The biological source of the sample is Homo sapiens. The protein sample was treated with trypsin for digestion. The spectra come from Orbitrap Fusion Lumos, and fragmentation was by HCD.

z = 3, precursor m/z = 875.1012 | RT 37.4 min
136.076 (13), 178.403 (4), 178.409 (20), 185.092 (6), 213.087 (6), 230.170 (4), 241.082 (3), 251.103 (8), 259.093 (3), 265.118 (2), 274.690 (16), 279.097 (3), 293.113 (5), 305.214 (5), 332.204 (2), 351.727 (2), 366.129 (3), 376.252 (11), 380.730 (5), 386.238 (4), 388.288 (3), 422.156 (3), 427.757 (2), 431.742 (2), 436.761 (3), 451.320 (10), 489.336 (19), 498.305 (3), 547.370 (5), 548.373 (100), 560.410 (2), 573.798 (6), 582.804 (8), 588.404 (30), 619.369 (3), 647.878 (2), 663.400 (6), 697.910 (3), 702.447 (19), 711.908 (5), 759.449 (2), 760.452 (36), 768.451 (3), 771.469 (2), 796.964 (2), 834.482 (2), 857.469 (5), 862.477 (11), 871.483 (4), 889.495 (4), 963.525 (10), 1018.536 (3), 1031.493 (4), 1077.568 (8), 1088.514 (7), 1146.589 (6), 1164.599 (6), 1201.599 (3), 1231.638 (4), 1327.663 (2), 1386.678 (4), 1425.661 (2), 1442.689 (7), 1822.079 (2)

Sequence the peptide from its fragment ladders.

The 3+ precursor ion, m/z 875.1012, has neutral mass 2622.282 Da.

y series read C-terminus first; origin at water plus a proton (19.018):
y1 451.320: +432.302 = K(+304.21)
y2 548.373: +97.053 = P
y3 663.400: +115.027 = D
y4 760.452: +97.052 = P
y5 889.495: +129.043 = E
y6 1018.536: +129.041 = E
Taking the last y ion from MH+ leaves 1604.75 = a gap, not read here

b-ion ladder, read starting at the N-terminus, from a single proton (1.007):
b1 376.252: +375.245 = A with the terminal +304.21
b2 489.336: +113.084 = L/I
b3 588.404: +99.068 = V
b4 702.447: +114.043 = N
b5 862.477: +160.030 = C(+57.02)
b6 963.525: +101.048 = T
b7 1077.568: +114.043 = N
b8 1164.599: +87.031 = S
b9 1327.663: +163.064 = Y
b10 1442.689: +115.026 = D

Between the cleavages of b 1442.689 and y 1018.536, by the precursor mass: 163.07 = Y

With a calculated mass of 2622.277 Da, [TMTpro]-ALVNC[Carbamidomethyl]TNSYDYEEPDPK[TMTpro] is the matched peptide. The masses do not tell L from I, so that choice is not read from the ladders.

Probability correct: 99%
Identified fragments:
y1 451.320
y2 548.373
y2²⁺ 274.690
y3 663.400
y3²⁺ 332.204
y4 760.452
y4²⁺ 380.730
y5 889.495
y6 1018.536
b1 376.252
b2 489.336
b3 588.404
b4 702.447
b5 862.477
b6 963.525
b7 1077.568
b8 1164.599
b9 1327.663
b10 1442.689
y5-H2O 871.483
b8-H2O 1146.589
b10-NH3 1425.661
a3 560.410
a5 834.482
PD-CO internal 185.092
PD internal 213.087
EE-H2O internal 241.082
SY internal 251.103
EE internal 259.093
YE-CO internal 265.118
YD internal 279.097
YE internal 293.113
SYD internal 366.129
YEE internal 422.156
Imm-Y 136.076
intact tag 305.214